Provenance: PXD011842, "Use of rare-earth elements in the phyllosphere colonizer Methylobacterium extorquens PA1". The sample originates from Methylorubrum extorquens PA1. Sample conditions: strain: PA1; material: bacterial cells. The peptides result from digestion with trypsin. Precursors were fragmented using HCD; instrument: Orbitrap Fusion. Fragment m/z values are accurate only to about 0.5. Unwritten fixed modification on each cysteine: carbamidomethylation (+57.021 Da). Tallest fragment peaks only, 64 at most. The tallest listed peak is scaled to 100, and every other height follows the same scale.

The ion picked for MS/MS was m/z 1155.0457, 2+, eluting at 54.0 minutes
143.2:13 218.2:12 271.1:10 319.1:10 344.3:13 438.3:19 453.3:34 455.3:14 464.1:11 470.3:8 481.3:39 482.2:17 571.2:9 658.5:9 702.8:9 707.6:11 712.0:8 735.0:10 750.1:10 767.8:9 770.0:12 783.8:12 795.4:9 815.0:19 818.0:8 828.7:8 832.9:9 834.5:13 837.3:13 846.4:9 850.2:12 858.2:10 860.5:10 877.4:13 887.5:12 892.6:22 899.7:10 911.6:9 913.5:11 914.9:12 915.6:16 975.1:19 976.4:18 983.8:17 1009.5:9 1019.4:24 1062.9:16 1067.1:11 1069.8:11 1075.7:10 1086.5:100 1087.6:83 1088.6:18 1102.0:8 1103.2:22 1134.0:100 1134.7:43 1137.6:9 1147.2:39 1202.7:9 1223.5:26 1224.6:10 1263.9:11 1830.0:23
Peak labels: 860.5 y7, 1086.5 y9, 914.9 y17++, 983.8 y18++, 344.3 b3, 481.3 b4, 837.3 b8, 1009.5 b10, 1223.5 b12, 464.1 b4-NH3, 453.3 a4, 482.2 b4 isotope, 1087.6 y9 isotope, 1224.6 b12 isotope
Ranking:
  [Carbamyl]-TQAHPTTGATVDPECPVSLER | 0.30